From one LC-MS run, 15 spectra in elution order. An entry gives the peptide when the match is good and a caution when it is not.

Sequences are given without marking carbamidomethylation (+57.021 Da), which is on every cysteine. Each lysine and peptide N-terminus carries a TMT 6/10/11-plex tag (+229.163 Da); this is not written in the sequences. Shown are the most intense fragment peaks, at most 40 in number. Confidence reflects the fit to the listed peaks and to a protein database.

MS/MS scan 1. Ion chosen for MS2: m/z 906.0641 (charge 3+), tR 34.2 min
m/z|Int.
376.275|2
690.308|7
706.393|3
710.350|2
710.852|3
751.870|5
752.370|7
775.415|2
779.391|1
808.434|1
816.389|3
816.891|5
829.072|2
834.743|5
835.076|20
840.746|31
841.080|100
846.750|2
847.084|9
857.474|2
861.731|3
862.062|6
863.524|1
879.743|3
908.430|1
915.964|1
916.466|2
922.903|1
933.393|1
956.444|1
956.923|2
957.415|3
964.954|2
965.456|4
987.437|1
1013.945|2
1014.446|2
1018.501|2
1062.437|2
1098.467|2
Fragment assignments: 376.275 [y1 +K]; 706.393 [y4 +SNE]; 987.437 [y6 +NS(ph)]; 956.923 [y11²⁺]; 1013.945 [y12²⁺ +N]; 690.308 [b4]; 933.393 [b6 +NE]; 1062.437 [b7 +E]; 710.350 [b8²⁺ +K]; 775.415 [y5-H3PO4]; 1018.501 [y7-H3PO4]; 1098.467 [y7-H2O]; 964.954 [y12-H3PO4²⁺]; 751.870 [b9-H3PO4²⁺]; 816.389 [b10-H3PO4²⁺]; 710.852 [b8²⁺ 13C]; 752.370 [b9-H3PO4²⁺ 13C]; 816.891 [b10-H3PO4²⁺ 13C]; 965.456 [y12-H3PO4²⁺ 13C]; 1014.446 [y12²⁺ 13C]
Interpretation: ACNDNEEKT(ph)ENS(ph)SNEK
Posterior probability: 90%
Other possibilities: ACNDNEEKT(ph)ENSS(ph)NEK (10%)
Same sequence; the site is what is uncertain.

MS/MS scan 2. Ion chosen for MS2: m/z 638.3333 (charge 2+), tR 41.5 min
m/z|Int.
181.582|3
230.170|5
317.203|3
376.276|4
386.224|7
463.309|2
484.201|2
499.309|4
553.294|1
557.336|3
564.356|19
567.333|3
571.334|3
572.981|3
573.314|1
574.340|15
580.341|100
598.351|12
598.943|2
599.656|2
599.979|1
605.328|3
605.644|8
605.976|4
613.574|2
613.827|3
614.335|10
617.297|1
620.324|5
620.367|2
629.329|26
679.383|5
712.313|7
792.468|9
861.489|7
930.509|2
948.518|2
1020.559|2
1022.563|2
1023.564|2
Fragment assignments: 376.276 [y1 +K]; 463.309 [y2 +S]; 564.356 [y3 +T]; 679.383 [y4 +D]; 792.468 [y5 +L]; 317.203 [b1 +S]; 484.201 [b2 +S(ph)]; 712.313 [b4 +LD]; 861.489 [y6-H3PO4]; 386.224 [b2-H3PO4]; 499.309 [b3-H3PO4]; 614.335 [b4-H3PO4]; 629.329 [parent-H2O²⁺]; 230.170 [tag ion]
Interpretation: SS(ph)LDTSK
Posterior probability: 98%

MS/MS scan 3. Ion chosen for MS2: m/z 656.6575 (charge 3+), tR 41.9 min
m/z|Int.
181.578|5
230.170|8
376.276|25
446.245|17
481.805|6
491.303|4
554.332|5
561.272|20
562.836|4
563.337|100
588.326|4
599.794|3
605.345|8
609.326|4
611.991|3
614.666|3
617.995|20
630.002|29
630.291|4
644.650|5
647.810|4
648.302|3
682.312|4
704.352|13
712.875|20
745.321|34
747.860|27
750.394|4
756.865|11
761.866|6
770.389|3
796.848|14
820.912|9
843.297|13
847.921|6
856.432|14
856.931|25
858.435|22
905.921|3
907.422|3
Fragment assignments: 376.276 [y1 +K]; 491.303 [y2 +D]; 605.345 [y3 +N]; 481.805 [y4²⁺ +K]; 563.337 [y5²⁺ +Y]; 704.352 [y7²⁺ +S(ph)D]; 761.866 [y8²⁺ +D]; 446.245 [b2 +TD]; 561.272 [b3 +D]; 843.297 [b5 +S(ph)D]; 682.312 [b7²⁺ +YK]; 796.848 [b9²⁺ +ND]; 554.332 [y5-H2O²⁺]; 712.875 [y8-H3PO4²⁺]; 770.389 [y9-H3PO4²⁺]; 630.291 [b4-H3PO4]; 745.321 [b5-H3PO4]; 747.860 [b9-H3PO4²⁺]; 750.394 [internal DYKN]; 230.170 [tag ion]
Interpretation: TDDS(ph)DYKNDK
Posterior probability: 99%

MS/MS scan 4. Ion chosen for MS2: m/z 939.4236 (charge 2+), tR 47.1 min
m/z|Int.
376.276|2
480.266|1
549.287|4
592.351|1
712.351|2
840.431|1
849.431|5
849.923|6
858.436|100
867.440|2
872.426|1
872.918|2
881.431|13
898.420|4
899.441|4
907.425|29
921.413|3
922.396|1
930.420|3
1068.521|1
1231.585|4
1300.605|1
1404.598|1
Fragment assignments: 376.276 [y1 +K]; 592.351 [y3 +SE]; 840.431 [y5 +TM(ox)]; 1068.521 [y7 +NN]; 1231.585 [y8 +Y]; 480.266 [b2 +SY]; 1300.605 [y9-H3PO4]; 549.287 [b3-H3PO4]; 712.351 [b4-H3PO4]; 1404.598 [b10-H3PO4]; 907.425 [parent-CH4SO²⁺]; 930.420 [parent-H2O²⁺]
Interpretation: SYS(ph)YNNTM(ox)SEK
Posterior probability: 90%

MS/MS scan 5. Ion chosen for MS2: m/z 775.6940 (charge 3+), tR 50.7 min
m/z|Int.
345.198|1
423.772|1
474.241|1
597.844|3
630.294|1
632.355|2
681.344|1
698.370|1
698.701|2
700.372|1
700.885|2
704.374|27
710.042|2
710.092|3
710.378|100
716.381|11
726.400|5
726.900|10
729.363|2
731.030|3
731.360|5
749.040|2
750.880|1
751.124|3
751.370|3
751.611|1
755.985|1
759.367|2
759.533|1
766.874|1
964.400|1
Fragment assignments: 423.772 [y5²⁺]; 597.844 [y8²⁺ +FNS]; 681.344 [y9²⁺ +S(ph)]; 345.198 [b1 +D]; 474.241 [b2 +E]; 964.400 [b6]; 632.355 [y9-H3PO4²⁺]; 700.885 [y10-H3PO4²⁺]; 630.294 [b4-H3PO4]; 729.363 [b5-H3PO4]
Interpretation: DES(ph)SVHS(ph)FNSSRLNK
Posterior probability: 45%
Other possibilities: DESS(ph)VHS(ph)FNSSRLNK (25%); DES(ph)SVHSFNS(ph)SRLNK (10%); DESS(ph)VHSFNS(ph)SRLNK (5%); other (15%)
Same sequence; the site is what is uncertain.

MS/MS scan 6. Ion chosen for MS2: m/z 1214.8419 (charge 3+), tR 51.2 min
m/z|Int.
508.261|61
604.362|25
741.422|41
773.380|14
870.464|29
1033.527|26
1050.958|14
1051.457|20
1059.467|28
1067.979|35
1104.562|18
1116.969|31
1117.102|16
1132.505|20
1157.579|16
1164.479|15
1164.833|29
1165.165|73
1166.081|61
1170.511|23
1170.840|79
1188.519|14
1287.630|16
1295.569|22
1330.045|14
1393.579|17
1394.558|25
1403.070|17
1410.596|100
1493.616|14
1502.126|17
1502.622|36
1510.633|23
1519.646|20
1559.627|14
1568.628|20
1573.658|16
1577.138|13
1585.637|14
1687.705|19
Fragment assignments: 604.362 [y3 +NNK]; 741.422 [y4 +H]; 870.464 [y5 +E]; 1033.527 [y6 +Y]; 1104.562 [y7 +A]; 1116.969 [y16²⁺]; 508.261 [b2 +YD]; 773.380 [b4 +QH]; 1132.505 [b7 +NNM]; 1295.569 [b8 +Y]; 1410.596 [b9 +D]; 1573.658 [b10 +Y]; 1687.705 [b11 +N]; 1287.630 [y9-H3PO4]; 1067.979 [y16-H3PO4²⁺]; 1559.627 [y23-NH3²⁺]; 1393.579 [b9-NH3]
Interpretation: YDQHNNMYDYNNNNNNS(ph)NAYEHNNK
Posterior probability: 99%

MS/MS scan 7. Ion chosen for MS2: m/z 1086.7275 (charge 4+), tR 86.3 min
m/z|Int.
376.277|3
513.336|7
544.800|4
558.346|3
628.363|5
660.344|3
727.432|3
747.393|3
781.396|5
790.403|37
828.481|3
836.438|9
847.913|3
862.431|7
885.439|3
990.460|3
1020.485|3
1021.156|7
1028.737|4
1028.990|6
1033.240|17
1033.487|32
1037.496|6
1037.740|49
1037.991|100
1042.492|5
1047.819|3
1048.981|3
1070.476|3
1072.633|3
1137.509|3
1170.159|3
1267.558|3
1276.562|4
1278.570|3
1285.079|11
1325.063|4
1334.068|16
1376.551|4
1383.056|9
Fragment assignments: 376.277 [y1 +K]; 513.336 [y2 +H]; 628.363 [y3 +D]; 727.432 [y4 +V]; 828.481 [y5 +T]; 544.800 [y7²⁺ +PY]; 660.344 [y10²⁺ +SSG]; 790.403 [y12²⁺ +PY]; 847.913 [y13²⁺ +D]; 747.393 [y16³⁺ +TSK]; 1170.159 [y26³⁺]; 558.346 [b3 +TNI]; 836.438 [b5 +YD]; 1376.551 [b9]; 1383.056 [b19²⁺]; 781.396 [y12-H2O²⁺]; 1020.485 [b7-H3PO4]; 1278.570 [b9-H3PO4]; 1276.562 [b18-H3PO4²⁺]; 1334.068 [b19-H3PO4²⁺]
Interpretation: TNIYDS(ph)DEESESS(ph)EETSKDPYSSGPYTVDHK
Posterior probability: 20%
Other possibilities: TNIYDS(ph)DEESES(ph)SEETSKDPYSSGPYTVDHK (20%); TNIYDS(ph)DEESESSEETS(ph)KDPYSSGPYTVDHK (15%); TNIYDS(ph)DEES(ph)ESSEETSKDPYSSGPYTVDHK (15%); other (30%)
Same sequence; the site is what is uncertain.

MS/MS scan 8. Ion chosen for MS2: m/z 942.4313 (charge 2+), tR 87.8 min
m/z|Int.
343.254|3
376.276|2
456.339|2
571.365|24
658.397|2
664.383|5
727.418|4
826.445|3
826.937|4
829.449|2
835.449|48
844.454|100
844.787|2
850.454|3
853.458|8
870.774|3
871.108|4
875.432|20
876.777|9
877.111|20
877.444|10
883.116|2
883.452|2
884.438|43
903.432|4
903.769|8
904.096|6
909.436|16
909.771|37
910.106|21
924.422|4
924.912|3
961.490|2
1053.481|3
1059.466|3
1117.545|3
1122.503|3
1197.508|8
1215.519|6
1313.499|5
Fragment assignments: 376.276 [y1 +K]; 664.383 [y4 +SSN]; 1059.466 [y7 +NNS(ph)]; 1313.499 [y9 +SS(ph)]; 343.254 [b1 +L]; 456.339 [b2 +L]; 571.365 [b3 +D]; 658.397 [b4 +S]; 1053.481 [b7 +S(ph)NN]; 961.490 [y7-H3PO4]; 1215.519 [y9-H3PO4]; 727.418 [b5-H3PO4]; 1122.503 [b8-H3PO4]
Interpretation: LLDSS(ph)NNS(ph)SSNK
Posterior probability: 85%
Other possibilities: other (15%)

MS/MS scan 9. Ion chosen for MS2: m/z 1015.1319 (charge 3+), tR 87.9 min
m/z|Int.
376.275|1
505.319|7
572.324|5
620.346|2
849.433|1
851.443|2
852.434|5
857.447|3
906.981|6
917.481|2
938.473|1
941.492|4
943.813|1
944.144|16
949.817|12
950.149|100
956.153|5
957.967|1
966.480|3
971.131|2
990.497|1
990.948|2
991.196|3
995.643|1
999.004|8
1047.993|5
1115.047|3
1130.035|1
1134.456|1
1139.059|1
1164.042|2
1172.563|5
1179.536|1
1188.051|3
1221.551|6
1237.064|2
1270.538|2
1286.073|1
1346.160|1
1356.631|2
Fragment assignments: 376.275 [y1 +K]; 505.319 [y2 +E]; 572.324 [b3 +NLD]; 849.433 [b5 +NY]; 1356.631 [b9]; 857.447 [b10²⁺ +K]; 906.981 [b11²⁺ +V]; 1047.993 [b13²⁺ +S(ph)D]; 851.443 [y5-H3PO4]; 966.480 [y6-H3PO4]; 941.492 [b12-H3PO4²⁺]; 999.004 [b13-H3PO4²⁺]; 1164.042 [b15-H3PO4²⁺]
Interpretation: NLDNYTYNEKVS(ph)DYS(ph)NEK
Posterior probability: 98%

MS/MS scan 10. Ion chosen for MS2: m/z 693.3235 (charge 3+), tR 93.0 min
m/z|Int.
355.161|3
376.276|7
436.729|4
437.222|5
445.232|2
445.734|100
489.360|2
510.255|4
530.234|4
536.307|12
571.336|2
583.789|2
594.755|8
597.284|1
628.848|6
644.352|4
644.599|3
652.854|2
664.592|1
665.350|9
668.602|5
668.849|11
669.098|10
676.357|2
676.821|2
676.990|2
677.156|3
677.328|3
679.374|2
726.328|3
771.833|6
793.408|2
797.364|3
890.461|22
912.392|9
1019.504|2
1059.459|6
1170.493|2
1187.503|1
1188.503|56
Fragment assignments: 376.276 [y1 +K]; 536.307 [y2 +C]; 665.350 [y3 +E]; 793.408 [y4 +Q]; 890.461 [y5 +P]; 445.734 [y5²⁺]; 1019.504 [y6 +E]; 510.255 [y6²⁺]; 583.789 [y7²⁺ +F]; 676.821 [y9²⁺ +AD]; 597.284 [b3 +S(ph)SI]; 726.328 [b4 +E]; 797.364 [b5 +A]; 912.392 [b6 +D]; 1059.459 [b7 +F]; 1188.503 [b8 +E]; 436.729 [y5-H2O²⁺]; 437.222 [y5-NH3²⁺]; 1170.493 [b8-H2O]; 355.161 [internal EPQ]; 677.328 [y9²⁺ 13C]
Interpretation: S(ph)SIEADFEPQECK
Posterior probability: 50%
Other possibilities: SS(ph)IEADFEPQECK (45%)
Same sequence; the site is what is uncertain.

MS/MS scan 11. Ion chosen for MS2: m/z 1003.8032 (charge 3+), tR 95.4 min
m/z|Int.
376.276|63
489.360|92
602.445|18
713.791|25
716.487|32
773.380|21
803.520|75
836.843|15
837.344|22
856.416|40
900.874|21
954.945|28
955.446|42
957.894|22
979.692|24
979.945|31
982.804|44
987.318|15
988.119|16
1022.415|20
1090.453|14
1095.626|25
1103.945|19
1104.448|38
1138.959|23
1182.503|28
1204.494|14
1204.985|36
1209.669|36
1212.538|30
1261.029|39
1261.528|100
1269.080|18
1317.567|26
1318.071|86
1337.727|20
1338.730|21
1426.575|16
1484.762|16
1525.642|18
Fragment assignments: 376.276 [y1 +K]; 489.360 [y2 +I]; 602.445 [y3 +I]; 716.487 [y4 +N]; 803.520 [y5 +S]; 1095.626 [y7 +EY]; 1209.669 [y8 +N]; 1337.727 [y9 +Q]; 1484.762 [y10 +M(ox)]; 773.380 [b4]; 1182.503 [b7 +T(ph)ID]; 1426.575 [b9 +ED]; 713.791 [b9²⁺]; 1525.642 [b10 +V]; 836.843 [b11²⁺ +M(ox)]; 900.874 [b12²⁺ +Q]; 957.894 [b13²⁺ +N]; 1022.415 [b14²⁺ +E]; 1103.945 [b15²⁺ +Y]; 1204.494 [b17²⁺ +SN]; 1261.029 [b18²⁺ +I]; 1317.567 [b19²⁺ +I]; 856.416 [b5-H3PO4]; 1138.959 [b16-NH3²⁺]; 837.344 [b11²⁺ 13C]; 1104.448 [b15²⁺ 13C]; 1204.985 [b17²⁺ 13C]; 1261.528 [b18²⁺ 13C]; 1338.730 [y9 13C]
Interpretation: NYEHT(ph)IDEDVM(ox)QNEYSNIIK
Posterior probability: 65%
Other possibilities: NY(ph)EHTIDEDVM(ox)QNEYSNIIK (35%)
Same sequence; the site is what is uncertain.

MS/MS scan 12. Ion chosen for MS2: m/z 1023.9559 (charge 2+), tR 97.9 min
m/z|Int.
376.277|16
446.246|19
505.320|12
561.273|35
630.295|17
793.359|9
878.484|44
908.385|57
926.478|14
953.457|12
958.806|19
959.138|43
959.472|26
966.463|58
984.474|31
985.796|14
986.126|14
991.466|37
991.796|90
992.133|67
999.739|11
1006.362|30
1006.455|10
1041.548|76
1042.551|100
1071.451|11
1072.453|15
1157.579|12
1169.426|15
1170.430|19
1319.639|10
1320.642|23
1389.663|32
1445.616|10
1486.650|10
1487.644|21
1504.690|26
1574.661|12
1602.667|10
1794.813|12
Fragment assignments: 376.277 [y1 +K]; 505.320 [y2 +E]; 878.484 [y5 +PFE]; 1041.548 [y6 +Y]; 1319.639 [y8 +YD]; 1486.650 [y9 +S(ph)]; 446.246 [b2 +TD]; 561.273 [b3 +D]; 1006.362 [b6 +S(ph)YD]; 1169.426 [b7 +Y]; 630.295 [b4-H3PO4]; 793.359 [b5-H3PO4]; 908.385 [b6-H3PO4]; 1071.451 [b7-H3PO4]; 1170.430 [b7 13C]
Interpretation: TDDS(ph)YDYPFEEK
Posterior probability: 99%

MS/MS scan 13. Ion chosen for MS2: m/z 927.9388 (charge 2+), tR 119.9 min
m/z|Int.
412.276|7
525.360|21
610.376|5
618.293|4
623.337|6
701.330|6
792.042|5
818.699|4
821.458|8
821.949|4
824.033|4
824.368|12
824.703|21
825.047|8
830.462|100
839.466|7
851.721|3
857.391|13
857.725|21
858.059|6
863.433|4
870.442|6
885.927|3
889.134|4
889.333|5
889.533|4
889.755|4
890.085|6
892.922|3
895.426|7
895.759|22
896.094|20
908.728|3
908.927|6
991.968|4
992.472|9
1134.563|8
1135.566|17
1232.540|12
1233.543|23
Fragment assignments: 610.376 [y3 +SFK]; 1232.540 [y8]; 623.337 [b3 +IS(ph)I]; 1134.563 [y8-H3PO4]; 412.276 [b2-H3PO4]; 525.360 [b3-H3PO4]
Interpretation: IS(ph)IPES(ph)NDSFK
Posterior probability: 85%
Other possibilities: other (15%)

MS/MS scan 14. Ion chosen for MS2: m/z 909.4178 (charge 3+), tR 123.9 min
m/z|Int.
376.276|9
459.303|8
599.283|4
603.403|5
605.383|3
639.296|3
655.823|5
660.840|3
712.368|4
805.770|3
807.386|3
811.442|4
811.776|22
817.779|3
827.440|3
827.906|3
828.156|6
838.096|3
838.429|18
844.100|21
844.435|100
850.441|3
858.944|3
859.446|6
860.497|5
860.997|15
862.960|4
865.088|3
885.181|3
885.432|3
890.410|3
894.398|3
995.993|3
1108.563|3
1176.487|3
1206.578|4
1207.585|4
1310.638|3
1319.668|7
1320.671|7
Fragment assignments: 376.276 [y1 +K]; 605.383 [y3 +TQ]; 1206.578 [b8]; 1319.668 [b9 +I]; 1176.487 [y17-NH3²⁺]; 1207.585 [b8 13C]; 1320.671 [b9 13C]
Interpretation: QNIYDDVEIFES(ph)DDETQK
Posterior probability: 60%
Other possibilities: other (40%)

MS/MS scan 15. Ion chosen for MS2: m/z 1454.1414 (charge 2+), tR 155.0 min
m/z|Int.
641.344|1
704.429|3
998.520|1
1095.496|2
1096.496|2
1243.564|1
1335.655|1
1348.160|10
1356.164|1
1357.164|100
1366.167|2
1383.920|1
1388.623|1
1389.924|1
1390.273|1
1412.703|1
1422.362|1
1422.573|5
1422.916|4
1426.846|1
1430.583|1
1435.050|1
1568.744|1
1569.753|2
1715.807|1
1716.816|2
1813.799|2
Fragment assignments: 704.429 [y4]; 1335.655 [y9]; 1095.496 [b7]; 641.344 [b4-H3PO4]; 1388.623 [b9-NH3]; 1096.496 [b7 13C]
Interpretation: NIS(ph)DENIFYS(ph)CELNDAAWK
Posterior probability: 55%
Other possibilities: other (45%)

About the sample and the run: The sample material stems from Plasmodium falciparum 3D7. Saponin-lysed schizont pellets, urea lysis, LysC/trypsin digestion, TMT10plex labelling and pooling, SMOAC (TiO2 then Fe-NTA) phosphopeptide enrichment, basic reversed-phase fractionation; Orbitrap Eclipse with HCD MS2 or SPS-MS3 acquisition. The peptides come from proteins digested with trypsin. MS/MS on Orbitrap Eclipse, fragmentation by CID.